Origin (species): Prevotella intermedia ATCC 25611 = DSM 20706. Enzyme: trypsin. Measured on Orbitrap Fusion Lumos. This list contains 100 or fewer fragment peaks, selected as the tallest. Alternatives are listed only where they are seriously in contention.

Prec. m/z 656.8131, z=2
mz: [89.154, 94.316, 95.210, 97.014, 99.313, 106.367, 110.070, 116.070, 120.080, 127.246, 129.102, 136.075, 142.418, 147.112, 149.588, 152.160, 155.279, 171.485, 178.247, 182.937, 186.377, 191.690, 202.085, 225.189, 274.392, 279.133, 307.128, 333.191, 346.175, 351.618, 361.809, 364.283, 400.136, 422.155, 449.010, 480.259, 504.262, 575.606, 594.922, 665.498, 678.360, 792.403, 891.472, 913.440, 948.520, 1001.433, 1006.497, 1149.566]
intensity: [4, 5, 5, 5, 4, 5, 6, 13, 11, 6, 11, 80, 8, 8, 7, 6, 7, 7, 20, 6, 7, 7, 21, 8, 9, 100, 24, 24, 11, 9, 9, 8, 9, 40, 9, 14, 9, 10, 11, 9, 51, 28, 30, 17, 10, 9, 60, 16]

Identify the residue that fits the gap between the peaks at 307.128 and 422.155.
The observed gap, 115.027, agrees with the residue mass of aspartate (D), 115.027.

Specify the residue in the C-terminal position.
K (lysine).

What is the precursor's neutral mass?
Take the m/z, subtract 1.00728, multiply what remains by 2, and you get 1311.612 Da.

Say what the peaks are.
147.112 (y1 +K); 333.191 (y2 +W); 480.259 (y3 +F); 678.360 (y5 +PT); 792.403 (y6 +N); 891.472 (y7 +V); 1006.497 (y8 +D); 1149.566 (y9 +E[+14.0157]); 307.128 (b2 +YE[+14.0157]); 422.155 (b3 +D); 129.102 (y1-18); 279.133 (a2); 346.175 (int PTF); 120.080 (Imm-F); 136.075 (Imm-Y)

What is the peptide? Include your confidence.
YE[+14.0157]DVNPTFWK (fairly confident, 90%)

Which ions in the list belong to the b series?
b2 and b3.